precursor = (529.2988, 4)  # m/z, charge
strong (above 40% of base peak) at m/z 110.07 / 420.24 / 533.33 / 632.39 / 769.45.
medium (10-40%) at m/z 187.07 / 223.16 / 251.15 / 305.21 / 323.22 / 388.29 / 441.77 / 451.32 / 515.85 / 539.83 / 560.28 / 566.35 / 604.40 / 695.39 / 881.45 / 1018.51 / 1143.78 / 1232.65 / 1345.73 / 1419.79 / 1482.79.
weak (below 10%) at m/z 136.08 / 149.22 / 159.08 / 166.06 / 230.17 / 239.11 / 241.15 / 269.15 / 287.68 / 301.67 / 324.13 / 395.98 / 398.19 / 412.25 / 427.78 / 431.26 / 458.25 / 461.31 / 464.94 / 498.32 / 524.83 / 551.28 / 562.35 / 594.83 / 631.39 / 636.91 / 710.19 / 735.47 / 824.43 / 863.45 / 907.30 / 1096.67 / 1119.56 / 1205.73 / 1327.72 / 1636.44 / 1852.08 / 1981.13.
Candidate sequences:
1. [TMTpro]-N[Deamidated]LVHIITHGEEK[TMTpro]D (confidence 99%)
Formula: C81[13C]14H154N20[15N]4O29
Precursor mass error: -0.2 ppm
Cleavages seen: 12 of 12
Protein: Myosin regulatory light chain 2, ventricular/cardiac muscle isoform (Myl2, P51667)
Taxon: Mus musculus
Stretches of unproven order: none
Assignments: 566.35 is y2 +K[TMTpro]D, 695.39 is y3 +E, 824.43 is y4 +E, 881.45 is y5 +G, 1018.51 is y6 +H, 1119.56 is y7 +T, 560.28 is y7++, 1232.65 is y8 +I, 1345.73 is y9 +I, 1482.79 is y10 +H, 420.24 is b1 +[TMTpro]-N[Deamidated], 533.33 is b2 +L, 632.39 is b3 +V, 769.45 is b4 +H, 441.77 is b5++ +I, 498.32 is b6++ +I, 1096.67 is b7 +T, 1419.79 is b10 +HGE, 1981.13 is b12 +EK[TMTpro], 863.45 is y5-H2O, 551.28 is y7-H2O++, 1327.72 is y9-H2O, 539.83 is b7-H2O++, 604.40 is a3, 159.08 is int. GE-CO, 187.07 is int. GE, 223.16 is int. HI-CO, 239.11 is int. TH, 251.15 is int. HI, 324.13 is int. HGE, 562.35 is int. EK[TMTpro], 110.07 is imm. H, 305.21 is tag ion

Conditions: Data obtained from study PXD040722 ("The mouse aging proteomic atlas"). Material from Mus musculus was analysed. Protease: trypsin. Measured on Orbitrap Fusion Lumos.